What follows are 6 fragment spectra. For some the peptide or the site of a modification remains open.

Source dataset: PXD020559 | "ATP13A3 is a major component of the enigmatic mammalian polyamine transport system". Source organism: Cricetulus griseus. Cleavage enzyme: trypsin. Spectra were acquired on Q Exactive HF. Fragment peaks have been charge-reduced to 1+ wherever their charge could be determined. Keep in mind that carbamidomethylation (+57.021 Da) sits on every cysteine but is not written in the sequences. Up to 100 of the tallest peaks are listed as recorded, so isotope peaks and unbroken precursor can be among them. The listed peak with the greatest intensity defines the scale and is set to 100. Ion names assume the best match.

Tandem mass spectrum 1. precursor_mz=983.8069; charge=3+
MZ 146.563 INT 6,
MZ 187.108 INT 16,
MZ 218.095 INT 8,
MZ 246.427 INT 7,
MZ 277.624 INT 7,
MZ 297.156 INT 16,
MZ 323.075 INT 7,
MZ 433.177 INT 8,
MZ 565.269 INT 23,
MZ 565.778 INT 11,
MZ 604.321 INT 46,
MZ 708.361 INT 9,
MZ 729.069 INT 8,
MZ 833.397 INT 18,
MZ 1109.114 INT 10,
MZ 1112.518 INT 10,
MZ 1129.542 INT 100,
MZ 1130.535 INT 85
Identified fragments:
y(5) 604.321
y(8) +GGD 833.397
y(11) +PAQ 1129.542
y(11)^2 565.269
y(11)-NH3 1112.518
a(2) 187.108
int PAQ 297.156
int VSDM 433.177
Interpretation: DVSDMVQFINSILDGSVPAQGGDGMLQR
Estimated confidence: uncertain

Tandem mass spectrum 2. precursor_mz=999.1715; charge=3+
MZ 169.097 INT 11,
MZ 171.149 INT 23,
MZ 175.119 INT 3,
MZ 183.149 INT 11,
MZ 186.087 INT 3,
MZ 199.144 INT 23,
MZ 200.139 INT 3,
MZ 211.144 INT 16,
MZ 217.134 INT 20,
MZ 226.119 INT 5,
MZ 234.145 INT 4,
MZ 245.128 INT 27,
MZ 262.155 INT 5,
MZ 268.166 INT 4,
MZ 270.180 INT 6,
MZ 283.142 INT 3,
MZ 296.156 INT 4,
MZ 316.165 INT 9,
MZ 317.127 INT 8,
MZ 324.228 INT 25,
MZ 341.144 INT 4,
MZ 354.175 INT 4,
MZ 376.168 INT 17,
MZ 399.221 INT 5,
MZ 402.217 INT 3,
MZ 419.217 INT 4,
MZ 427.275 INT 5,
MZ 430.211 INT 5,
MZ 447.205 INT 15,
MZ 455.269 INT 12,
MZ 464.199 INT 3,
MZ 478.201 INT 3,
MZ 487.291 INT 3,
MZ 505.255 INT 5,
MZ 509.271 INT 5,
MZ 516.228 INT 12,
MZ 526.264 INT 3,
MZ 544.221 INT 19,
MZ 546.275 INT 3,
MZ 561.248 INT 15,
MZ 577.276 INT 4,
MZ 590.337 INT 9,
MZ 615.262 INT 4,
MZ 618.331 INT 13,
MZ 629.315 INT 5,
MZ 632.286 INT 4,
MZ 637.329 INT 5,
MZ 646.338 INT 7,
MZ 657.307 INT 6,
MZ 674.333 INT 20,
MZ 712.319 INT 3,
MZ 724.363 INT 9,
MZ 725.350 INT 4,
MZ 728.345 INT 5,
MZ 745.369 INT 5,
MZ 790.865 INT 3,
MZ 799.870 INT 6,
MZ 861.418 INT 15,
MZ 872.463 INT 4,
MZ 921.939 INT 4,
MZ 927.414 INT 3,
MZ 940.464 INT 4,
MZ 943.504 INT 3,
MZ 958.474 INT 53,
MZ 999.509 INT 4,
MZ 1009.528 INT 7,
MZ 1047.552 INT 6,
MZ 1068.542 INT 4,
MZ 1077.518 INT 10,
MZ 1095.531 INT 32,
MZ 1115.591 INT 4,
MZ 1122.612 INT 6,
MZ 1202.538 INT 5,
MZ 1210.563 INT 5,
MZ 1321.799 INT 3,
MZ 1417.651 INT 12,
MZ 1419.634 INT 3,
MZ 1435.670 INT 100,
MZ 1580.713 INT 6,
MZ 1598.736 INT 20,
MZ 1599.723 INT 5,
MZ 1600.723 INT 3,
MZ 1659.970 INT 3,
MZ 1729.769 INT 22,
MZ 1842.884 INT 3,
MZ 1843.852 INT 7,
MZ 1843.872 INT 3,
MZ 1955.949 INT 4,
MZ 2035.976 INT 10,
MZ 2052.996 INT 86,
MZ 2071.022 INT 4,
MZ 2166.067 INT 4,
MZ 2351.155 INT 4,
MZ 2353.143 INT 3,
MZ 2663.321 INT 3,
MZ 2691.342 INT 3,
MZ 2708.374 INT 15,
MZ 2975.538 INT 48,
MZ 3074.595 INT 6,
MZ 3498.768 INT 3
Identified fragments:
y(2) +SK 234.145
y(4) +FQ 509.271
y(5) +Q 637.329
y(6) +S 724.363
y(7) +H 861.418
y(8) +P 958.474
y(9) +H 1095.531
y(10) +D 1210.563
y(12) +PQ 1435.670
y(13) +Y 1598.736
y(13)^2 799.870
y(14) +M 1729.769
y(15)^2 +L 921.939
y(16) +L 1955.949
y(17) +P 2052.996
y(18) +I 2166.067
y(20) +AN 2351.155
b(2) +VV 199.144
b(3) +A 270.180
b(9) 943.504
y(6)-NH3^2 354.175
y(8)-H2O 940.464
y(9)-H2O 1077.518
y(12)-H2O 1417.651
y(13)-H2O 1580.713
y(13)-H2O^2 790.865
y(17)-NH3 2035.976
a(2) 171.149
int AP 169.097
int IP-CO 183.149
int AN 186.087
int IP 211.144
int PF-CO 217.134
int PQ 226.119
int PF 245.128
int VAP 268.166
int APF 316.165
int MAN 317.127
int IPL 324.228
int PQD 341.144
int PFM 376.168
int MANI 430.211
int APFM 447.205
int PLLM 455.269
int FMAN 464.199
int PQDH 478.201
int PFMAN 561.248
int PLLMY 618.331
int PFMANI 674.333
int PQDHPH 712.319
Interpretation: VVAPFMANIPLLMYPQDHPHSQFQSK
Estimated confidence: secure

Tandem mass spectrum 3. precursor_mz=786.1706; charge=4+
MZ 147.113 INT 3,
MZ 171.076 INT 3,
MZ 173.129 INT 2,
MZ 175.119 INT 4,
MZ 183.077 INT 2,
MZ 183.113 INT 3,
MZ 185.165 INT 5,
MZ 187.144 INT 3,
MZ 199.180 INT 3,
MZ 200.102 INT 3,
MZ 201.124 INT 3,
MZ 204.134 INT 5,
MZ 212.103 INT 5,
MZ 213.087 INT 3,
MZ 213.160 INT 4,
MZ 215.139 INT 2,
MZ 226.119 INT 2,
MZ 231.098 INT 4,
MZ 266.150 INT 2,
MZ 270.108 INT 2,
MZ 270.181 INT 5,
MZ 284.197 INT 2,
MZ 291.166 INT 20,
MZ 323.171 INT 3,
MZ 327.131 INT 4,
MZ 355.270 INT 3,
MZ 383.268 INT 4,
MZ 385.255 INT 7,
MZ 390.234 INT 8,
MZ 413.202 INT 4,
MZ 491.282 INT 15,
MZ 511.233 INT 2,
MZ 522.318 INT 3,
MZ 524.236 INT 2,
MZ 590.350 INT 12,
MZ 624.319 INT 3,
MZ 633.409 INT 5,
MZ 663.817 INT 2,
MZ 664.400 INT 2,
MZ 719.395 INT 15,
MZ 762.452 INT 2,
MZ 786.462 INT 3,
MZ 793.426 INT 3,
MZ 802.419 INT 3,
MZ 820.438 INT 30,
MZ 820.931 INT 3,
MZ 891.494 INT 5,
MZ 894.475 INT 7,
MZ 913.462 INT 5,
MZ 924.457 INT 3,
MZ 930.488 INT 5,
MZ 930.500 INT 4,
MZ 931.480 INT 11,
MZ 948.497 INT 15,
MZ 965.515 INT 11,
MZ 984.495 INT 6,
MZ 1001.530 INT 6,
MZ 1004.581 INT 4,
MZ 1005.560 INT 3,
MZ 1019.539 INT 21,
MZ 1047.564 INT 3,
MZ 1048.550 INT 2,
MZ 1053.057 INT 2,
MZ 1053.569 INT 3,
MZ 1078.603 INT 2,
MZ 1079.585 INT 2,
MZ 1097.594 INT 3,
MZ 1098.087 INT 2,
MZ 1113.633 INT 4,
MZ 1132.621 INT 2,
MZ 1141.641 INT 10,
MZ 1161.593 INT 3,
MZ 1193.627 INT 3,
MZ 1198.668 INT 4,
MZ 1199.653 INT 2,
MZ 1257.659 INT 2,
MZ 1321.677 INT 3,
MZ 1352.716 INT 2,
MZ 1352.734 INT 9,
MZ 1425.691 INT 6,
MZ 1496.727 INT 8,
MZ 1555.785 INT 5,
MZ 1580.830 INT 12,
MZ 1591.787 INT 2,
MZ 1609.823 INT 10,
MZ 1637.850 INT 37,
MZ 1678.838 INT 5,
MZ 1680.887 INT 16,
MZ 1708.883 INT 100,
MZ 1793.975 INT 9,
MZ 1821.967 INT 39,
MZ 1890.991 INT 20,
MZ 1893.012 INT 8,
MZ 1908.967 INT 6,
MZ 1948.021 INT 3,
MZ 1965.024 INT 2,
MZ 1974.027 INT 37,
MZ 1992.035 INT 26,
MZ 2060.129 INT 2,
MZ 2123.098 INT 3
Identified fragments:
y(1) +K 147.113
y(2) +G 204.134
y(3) +S 291.166
y(4) +V 390.234
y(5) +T 491.282
y(6) +V 590.350
y(7) +E 719.395
y(8) +T 820.438
y(9) +Q 948.497
y(10) +A 1019.539
y(11) +L 1132.621
b(2) +VL 213.160
b(3) +G 270.181
b(4) +L 383.268
b(6) +LH 633.409
b(7) +E 762.452
b(8) +E 891.494
b(9) +L 1004.581
b(10) +H 1141.641
b(11) +G 1198.668
b(13) +PG 1352.734
b(15) +PM 1580.830
b(16) +G 1637.850
b(17) +A 1708.883
b(18) +L 1821.967
b(22)^2 1097.594
y(9)-H2O 930.488
y(9)-NH3 931.480
y(10)-H2O 1001.530
b(19)-H2O 1890.991
b(20)-H2O 1992.035
b(21)-H2O^2 1053.057
a(2) 185.165
a(4) 355.270
a(17) 1680.887
a(18) 1793.975
int LS-CO 173.129
int LS-H2O 183.113
int TL-CO 187.144
int AQ 200.102
int LS 201.124
int GPG 212.103
int TE-H2O 213.087
int TL 215.139
int TE 231.098
int LGL 284.197
int PGPMGA 511.233
b(22)^2 isotope 1098.087
Interpretation: VLGLLHEELHGPGPMGALSTLAQTEVTVSGK
Estimated confidence: secure

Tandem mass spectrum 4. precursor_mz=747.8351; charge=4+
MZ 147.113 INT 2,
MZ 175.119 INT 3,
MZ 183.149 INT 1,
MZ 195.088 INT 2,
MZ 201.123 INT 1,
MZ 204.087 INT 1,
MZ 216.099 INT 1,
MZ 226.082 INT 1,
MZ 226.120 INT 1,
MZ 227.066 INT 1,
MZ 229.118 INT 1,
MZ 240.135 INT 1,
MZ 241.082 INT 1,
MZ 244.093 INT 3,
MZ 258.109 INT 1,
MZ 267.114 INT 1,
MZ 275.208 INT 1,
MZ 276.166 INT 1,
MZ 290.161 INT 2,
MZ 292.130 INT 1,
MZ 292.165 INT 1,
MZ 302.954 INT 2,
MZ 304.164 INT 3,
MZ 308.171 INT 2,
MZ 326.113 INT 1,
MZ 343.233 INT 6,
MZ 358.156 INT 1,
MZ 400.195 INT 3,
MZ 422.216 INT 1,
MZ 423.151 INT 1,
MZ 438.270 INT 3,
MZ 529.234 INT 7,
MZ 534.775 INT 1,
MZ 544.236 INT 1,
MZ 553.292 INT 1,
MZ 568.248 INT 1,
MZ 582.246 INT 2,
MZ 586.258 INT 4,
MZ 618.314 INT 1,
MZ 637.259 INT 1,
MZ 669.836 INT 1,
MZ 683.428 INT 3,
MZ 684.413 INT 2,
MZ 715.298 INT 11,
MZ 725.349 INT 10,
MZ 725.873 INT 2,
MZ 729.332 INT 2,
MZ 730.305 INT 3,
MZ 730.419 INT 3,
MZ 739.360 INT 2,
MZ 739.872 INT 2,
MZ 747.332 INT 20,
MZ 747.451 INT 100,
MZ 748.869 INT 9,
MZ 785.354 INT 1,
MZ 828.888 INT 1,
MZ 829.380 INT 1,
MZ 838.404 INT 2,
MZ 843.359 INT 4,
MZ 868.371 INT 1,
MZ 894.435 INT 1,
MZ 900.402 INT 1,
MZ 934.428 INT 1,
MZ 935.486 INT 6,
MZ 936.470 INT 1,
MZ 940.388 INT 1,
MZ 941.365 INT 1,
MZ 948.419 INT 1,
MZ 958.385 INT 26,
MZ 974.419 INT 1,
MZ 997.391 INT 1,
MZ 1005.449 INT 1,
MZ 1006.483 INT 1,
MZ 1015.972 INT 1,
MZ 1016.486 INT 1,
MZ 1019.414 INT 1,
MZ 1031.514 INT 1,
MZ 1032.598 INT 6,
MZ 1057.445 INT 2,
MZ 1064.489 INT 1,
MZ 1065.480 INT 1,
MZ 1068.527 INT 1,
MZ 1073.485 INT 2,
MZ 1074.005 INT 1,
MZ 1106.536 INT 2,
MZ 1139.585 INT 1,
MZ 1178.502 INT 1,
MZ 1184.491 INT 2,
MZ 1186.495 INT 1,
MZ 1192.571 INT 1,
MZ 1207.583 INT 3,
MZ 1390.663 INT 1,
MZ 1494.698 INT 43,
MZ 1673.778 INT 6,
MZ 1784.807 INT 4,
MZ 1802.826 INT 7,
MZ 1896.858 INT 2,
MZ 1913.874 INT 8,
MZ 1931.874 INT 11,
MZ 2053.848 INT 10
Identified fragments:
y(1) +K 147.113
y(2) +K 275.208
y(3) +Y 438.270
y(4) +D 553.292
y(6) +GD 725.349
y(8) +PI 935.486
y(10) +GN 1106.536
y(11) +T 1207.583
y(15) 1673.778
y(16) +E 1802.826
y(17) +E 1931.874
y(18)^2 +V 1015.972
y(19)^2 +D 1073.485
b(3) +RQD 400.195
b(4) +E 529.234
b(5) +G 586.258
b(6) +E 715.298
b(6)^2 358.156
b(7) +Q 843.359
b(8) +D 958.385
b(9) +V 1057.445
b(10) +E 1186.495
b(18) 2053.848
y(9)-H2O 1031.514
y(14)-NH3^2 785.354
y(15)-NH3^2 828.888
y(16)-H2O 1784.807
y(17)-H2O 1913.874
y(19)-H2O^2 1064.489
b(5)-H2O 568.248
b(8)-H2O 940.388
b(8)-NH3 941.365
int VE-CO 201.123
int SQ 216.099
int VE 229.118
int QD 244.093
int EQ 258.109
int YK 292.165
Interpretation: RQDEGEQDVEESQNHTGNPIGDDYKK
Estimated confidence: secure

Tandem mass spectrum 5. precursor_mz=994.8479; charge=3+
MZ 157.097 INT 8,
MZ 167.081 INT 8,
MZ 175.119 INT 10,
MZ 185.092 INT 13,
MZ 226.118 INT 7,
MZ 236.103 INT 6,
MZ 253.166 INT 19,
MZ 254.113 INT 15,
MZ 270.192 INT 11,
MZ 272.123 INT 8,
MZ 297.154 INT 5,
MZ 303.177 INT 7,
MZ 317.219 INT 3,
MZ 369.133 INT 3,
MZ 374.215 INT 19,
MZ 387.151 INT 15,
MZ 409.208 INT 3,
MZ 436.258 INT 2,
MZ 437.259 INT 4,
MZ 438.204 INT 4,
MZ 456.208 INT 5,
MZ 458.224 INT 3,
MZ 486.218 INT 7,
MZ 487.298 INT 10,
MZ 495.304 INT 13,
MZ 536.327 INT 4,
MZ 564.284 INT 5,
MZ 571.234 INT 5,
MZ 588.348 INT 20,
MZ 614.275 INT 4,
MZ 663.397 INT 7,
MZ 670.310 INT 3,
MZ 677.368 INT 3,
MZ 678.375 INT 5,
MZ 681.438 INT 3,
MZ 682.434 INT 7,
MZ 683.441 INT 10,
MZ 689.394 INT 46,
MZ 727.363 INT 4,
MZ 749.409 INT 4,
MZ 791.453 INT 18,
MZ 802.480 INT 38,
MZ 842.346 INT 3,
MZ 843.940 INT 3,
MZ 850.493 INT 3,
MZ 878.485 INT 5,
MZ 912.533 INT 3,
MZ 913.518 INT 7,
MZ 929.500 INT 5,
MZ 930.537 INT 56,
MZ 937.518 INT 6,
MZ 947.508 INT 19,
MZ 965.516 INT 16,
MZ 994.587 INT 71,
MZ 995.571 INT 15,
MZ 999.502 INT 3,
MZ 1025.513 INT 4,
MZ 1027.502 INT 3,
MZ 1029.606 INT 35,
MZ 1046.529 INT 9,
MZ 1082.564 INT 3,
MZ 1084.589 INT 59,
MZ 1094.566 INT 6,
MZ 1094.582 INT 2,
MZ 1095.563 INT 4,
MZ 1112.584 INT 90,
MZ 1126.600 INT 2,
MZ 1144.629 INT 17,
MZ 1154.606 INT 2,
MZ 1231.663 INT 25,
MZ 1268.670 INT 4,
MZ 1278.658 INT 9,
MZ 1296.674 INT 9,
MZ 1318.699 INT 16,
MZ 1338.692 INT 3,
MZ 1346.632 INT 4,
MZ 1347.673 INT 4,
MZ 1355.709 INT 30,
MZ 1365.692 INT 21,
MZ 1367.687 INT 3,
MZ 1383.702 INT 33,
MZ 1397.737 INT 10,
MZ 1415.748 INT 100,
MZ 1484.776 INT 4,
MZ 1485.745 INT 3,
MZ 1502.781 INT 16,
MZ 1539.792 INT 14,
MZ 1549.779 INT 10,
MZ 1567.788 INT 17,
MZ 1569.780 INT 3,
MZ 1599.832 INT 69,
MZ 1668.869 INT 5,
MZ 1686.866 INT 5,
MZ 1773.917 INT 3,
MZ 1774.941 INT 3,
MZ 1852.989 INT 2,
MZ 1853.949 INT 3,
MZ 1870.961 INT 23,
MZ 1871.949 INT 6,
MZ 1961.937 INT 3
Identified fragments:
y(1) +R 175.119
y(2) +Q 303.177
y(3) +A 374.215
y(4) +L 487.298
y(5) +T 588.348
y(6) +T 689.394
y(7) +L 802.480
y(8) +Q 930.537
y(9) +V 1029.606
y(10) +D 1144.629
y(11) +S 1231.663
y(12) +S 1318.699
y(13) +P 1415.748
y(14) +S 1502.781
y(15) +P 1599.832
y(16) +S 1686.866
y(16)^2 843.940
y(18) +PS 1870.961
b(2) +LR 270.192
b(4) +PQ 495.304
b(6) +PA 663.397
b(7) +Q 791.453
b(8) +S 878.485
b(9) +S 965.516
b(10) +F 1112.584
b(12) +PS 1296.674
b(13) +S 1383.702
b(15) +PS 1567.788
y(8)-H2O 912.533
y(8)-NH3 913.518
y(13)-H2O 1397.737
y(14)-H2O 1484.776
y(14)-NH3 1485.745
y(16)-H2O 1668.869
b(2)-NH3 253.166
b(9)-H2O 947.508
b(10)-H2O 1094.566
b(12)-H2O 1278.658
b(13)-H2O 1365.692
b(15)-H2O 1549.779
a(8) 850.493
a(9) 937.518
a(10) 1084.589
a(12) 1268.670
a(13) 1355.709
a(15) 1539.792
int PS-CO 157.097
int PS-H2O 167.081
int PS 185.092
int PQ 226.118
int PSS-H2O 254.113
int PSS 272.123
int QPA 297.154
int PSSD 387.151
int PSSPS 456.208
int PSSDV 486.218
int PSPSSD 571.234
int PSSDVQ 614.275
b(10)-H2O isotope 1095.563
y(18) isotope 1871.949
Interpretation: LRPQPAQSSFPSSPSPSSDVQLTTLAQR
Estimated confidence: secure

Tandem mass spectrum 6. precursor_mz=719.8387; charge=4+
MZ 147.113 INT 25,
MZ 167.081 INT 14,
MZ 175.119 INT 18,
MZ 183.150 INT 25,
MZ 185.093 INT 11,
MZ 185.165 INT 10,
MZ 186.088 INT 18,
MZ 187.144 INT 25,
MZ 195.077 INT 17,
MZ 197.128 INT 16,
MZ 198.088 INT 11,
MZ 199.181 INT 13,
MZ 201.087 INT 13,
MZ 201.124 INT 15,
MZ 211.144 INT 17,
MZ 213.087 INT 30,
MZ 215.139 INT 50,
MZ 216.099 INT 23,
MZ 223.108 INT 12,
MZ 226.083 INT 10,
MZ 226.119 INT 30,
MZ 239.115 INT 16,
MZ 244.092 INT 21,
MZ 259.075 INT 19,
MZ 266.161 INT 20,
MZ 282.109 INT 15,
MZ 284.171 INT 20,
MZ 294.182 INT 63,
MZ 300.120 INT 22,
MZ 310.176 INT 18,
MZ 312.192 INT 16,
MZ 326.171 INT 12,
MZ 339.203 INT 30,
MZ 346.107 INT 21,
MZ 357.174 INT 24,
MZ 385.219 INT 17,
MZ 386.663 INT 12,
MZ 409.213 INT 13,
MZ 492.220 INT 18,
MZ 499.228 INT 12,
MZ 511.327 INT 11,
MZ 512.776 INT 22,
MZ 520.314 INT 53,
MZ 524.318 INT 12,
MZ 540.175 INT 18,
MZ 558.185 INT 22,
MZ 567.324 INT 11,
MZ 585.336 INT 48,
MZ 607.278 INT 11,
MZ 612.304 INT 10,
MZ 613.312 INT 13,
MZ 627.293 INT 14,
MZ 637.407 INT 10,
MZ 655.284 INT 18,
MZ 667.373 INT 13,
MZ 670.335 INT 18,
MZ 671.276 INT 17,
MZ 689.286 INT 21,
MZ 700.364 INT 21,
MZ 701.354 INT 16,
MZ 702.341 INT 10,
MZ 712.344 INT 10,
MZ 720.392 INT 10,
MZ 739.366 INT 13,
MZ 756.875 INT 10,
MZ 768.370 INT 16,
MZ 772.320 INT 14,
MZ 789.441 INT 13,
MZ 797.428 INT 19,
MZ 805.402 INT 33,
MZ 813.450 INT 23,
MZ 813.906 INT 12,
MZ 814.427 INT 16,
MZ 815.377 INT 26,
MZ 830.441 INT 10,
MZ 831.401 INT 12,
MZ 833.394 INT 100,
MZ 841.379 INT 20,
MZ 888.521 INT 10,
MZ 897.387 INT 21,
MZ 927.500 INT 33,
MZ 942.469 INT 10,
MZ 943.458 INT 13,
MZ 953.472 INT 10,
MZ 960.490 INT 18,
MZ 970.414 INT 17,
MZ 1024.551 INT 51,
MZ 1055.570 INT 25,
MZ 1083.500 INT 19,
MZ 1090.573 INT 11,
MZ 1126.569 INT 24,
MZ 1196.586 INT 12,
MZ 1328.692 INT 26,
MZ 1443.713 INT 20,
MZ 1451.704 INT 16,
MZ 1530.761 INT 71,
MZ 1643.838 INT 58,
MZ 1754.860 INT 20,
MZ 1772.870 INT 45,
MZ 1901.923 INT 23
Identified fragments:
y(1) +K 147.113
y(2) +H 284.171
y(3) +T 385.219
y(5) +SL 585.336
y(6) +D 700.364
y(7) +L 813.450
y(9) +NK 1055.570
y(11) +CL 1328.692
y(12) +D 1443.713
y(13) +S 1530.761
y(14) +L 1643.838
y(15) +E 1772.870
y(16) +E 1901.923
b(6) 689.286
y(2)-H2O 266.161
y(5)-H2O 567.324
y(13)-H2O^2 756.875
y(14)-NH3^2 813.906
y(15)-H2O 1754.860
y(16)-H2O^2 942.469
b(2)-CH4SO 213.087
b(2)-H2O 259.075
b(3)-CH4SO 300.120
b(3)-H2O 346.107
b(5)-H2O 558.185
b(6)-H2O 671.276
b(7)-H2O 772.320
int PDL 326.171
Interpretation: EM(ox)SPDLTNAEELSDCLNKLDSLTHK
Estimated confidence: secure